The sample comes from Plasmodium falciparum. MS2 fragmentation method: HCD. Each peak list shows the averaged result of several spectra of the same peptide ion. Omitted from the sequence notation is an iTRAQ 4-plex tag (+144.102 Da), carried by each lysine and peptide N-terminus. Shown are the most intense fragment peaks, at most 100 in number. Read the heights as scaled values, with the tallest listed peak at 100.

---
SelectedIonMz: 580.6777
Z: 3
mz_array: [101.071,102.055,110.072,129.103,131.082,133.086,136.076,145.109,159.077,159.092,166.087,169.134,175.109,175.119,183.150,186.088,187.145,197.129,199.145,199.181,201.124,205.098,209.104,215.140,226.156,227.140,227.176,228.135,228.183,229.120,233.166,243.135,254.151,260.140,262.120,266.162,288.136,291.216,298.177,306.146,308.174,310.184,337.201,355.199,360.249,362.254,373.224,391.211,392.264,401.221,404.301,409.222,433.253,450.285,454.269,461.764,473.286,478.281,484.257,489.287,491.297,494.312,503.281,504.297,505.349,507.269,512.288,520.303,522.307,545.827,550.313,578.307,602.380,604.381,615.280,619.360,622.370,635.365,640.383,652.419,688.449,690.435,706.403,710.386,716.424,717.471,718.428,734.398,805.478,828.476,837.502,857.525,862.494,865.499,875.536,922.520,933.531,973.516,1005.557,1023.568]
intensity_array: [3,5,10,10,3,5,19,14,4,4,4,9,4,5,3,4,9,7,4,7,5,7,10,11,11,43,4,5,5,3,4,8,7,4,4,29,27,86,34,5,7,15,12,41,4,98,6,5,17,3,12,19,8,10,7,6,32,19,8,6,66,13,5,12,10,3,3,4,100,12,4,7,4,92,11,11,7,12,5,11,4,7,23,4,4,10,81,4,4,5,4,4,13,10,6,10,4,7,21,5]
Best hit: YTLPVFGTILEAK
Probability correct: 0.99
Mods: only the fixed ones; Elemental formula: C78[13C]6H134N16[15N]2O21; Calculated monoisotopic mass: 1739.0113 Da; Cleavages seen: 12 of 12
Explained peaks: 102.055 = imm(E), 131.082 = int GT-CO, 136.076 = imm(Y), 145.109 = cleaved tag, 159.077 = int GT, 169.134 = int PV-CO, 187.145 = int TL-CO, 197.129 = int PV, 199.181 = int IL-CO, 205.098 = int FG, 215.140 = int TL, 227.176 = int IL, 243.135 = int LE, 288.136 = int FGT-H2O, 291.216 = y1, 306.146 = int FGT, 308.174 = b1, 362.254 = y2, 391.211 = b2-H2O, 401.221 = int PVFG, 409.222 = b2, 473.286 = y3-H2O, 491.297 = y3, 494.312 = a3, 504.297 = b3-H2O, 522.307 = b3, 604.381 = y4, 619.360 = b4, 690.435 = a5, 717.471 = y5, 718.428 = b5, 837.502 = a6, 857.525 = y7-H2O, 865.499 = b6, 875.536 = y7, 922.520 = b7, 1005.557 = b8-H2O, 1023.568 = b8